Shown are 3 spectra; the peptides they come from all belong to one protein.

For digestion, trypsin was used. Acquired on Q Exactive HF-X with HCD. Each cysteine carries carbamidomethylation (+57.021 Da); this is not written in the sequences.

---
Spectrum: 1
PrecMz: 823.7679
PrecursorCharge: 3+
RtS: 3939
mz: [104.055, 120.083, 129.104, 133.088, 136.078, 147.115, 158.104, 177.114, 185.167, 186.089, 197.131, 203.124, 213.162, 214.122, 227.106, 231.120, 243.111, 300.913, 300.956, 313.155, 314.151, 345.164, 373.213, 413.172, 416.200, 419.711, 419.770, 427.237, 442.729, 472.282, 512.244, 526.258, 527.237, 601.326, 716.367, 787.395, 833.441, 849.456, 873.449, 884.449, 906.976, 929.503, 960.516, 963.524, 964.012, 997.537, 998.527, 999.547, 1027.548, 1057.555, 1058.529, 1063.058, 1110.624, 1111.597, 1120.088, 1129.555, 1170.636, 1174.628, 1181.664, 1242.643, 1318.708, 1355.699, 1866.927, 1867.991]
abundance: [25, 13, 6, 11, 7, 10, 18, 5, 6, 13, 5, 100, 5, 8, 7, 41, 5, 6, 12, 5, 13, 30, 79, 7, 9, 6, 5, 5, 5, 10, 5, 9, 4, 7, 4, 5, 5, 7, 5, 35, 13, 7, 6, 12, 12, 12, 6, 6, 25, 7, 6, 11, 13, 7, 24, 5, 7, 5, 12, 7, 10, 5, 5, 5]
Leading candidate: MVNAGALFAEFHALLPADEVPEK (near certain, 99%)
Fragment annotation:
203.124: a2
373.213: y3
231.120: b2
884.449: y8
345.164: b3
1027.548: y19++
104.055: Imm-M
1120.088: y21++
120.083: Imm-F
186.089: int NA
1110.624: y10
906.976: y16++
314.151: int NAGA
997.537: y9
1181.664: y11
963.524: y17++
1063.058: y20++
472.282: y4
1318.708: y12
147.115: y1
526.258: b6-H2O
416.200: b4
214.122: int VN
227.106: int PE
601.326: y5
413.172: int PADE
129.104: y1-H2O
512.244: int PADEV
787.395: y7
833.441: y15++
442.729: y8++
197.131: int VP
243.111: int NAG
527.237: b6-NH3

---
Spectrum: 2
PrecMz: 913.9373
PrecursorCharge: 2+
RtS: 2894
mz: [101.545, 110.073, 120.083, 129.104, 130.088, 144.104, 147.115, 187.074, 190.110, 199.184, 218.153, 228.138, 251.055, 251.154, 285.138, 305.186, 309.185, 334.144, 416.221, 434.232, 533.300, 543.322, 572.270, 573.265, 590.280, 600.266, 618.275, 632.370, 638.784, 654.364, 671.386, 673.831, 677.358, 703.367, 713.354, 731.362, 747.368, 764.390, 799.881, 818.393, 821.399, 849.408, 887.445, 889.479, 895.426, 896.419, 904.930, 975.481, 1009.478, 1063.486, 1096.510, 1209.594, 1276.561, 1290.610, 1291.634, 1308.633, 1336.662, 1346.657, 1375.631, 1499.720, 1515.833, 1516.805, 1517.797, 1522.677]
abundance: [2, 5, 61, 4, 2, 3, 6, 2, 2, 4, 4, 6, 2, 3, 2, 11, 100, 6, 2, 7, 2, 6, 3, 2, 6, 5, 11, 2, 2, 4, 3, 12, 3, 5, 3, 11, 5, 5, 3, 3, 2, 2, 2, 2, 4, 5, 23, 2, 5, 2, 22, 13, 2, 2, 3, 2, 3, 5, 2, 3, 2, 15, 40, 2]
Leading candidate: EGFFHLSNMSGSVESAK (near certain, 99%)
Fragment annotation:
120.083: Imm-F
904.930: precursor-H2O++
1096.510: y11
1209.594: y12
673.831: y13++
731.362: b6
618.275: b5
305.186: y3
434.232: y4
147.115: y1
334.144: b3
590.280: a5
110.073: Imm-H
747.368: y14++
600.266: b5-H2O
764.390: y8
1346.657: y13
1009.478: y10
703.367: a6
129.104: y1-H2O
218.153: y2
895.426: y9
677.358: y7
251.154: int HL
818.393: b7
713.354: b6-H2O
849.408: y16++
1063.486: b9
130.088: y1-NH3
187.074: b2
285.138: int FH
1375.631: b13-H2O
1522.677: b14
416.221: y4-H2O
638.784: b12-H2O++
533.300: y5
1276.561: b12-H2O

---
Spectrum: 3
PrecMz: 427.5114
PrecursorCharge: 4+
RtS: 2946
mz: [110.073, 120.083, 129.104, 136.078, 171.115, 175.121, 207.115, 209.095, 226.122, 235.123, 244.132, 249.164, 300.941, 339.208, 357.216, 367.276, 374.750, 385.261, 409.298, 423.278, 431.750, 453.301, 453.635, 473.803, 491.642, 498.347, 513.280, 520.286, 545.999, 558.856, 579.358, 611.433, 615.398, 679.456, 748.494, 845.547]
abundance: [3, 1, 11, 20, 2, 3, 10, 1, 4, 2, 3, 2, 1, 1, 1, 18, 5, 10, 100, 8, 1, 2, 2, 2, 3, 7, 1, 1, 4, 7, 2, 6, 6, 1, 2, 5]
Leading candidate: AYDKLGITPHIIPIR (near certain, 99%)
Fragment annotation:
136.078: Imm-Y
207.115: a2
385.261: y3
423.278: y7++
498.347: y4
558.856: y10++
611.433: y5
615.398: y11++
374.750: y6++
845.547: y7
545.999: y14+++
110.073: Imm-H
491.642: y13+++
175.121: y1
473.803: y8++
748.494: y6
453.635: y12+++ M+1
453.301: y12+++
357.216: int DKL
520.286: int YDKL

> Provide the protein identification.
Peptidase T (pepT, A0A1D2LGF3, Brochothrix thermosphacta).

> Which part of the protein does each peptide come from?
MVNAGALFAEFHALLPADEVPEK (232-254), EGFFHLSNMSGSVESAK (259-275), AYDKLGITPHIIPIR (339-353).

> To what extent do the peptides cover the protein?
Out of 406 residues, 55; that is 14%.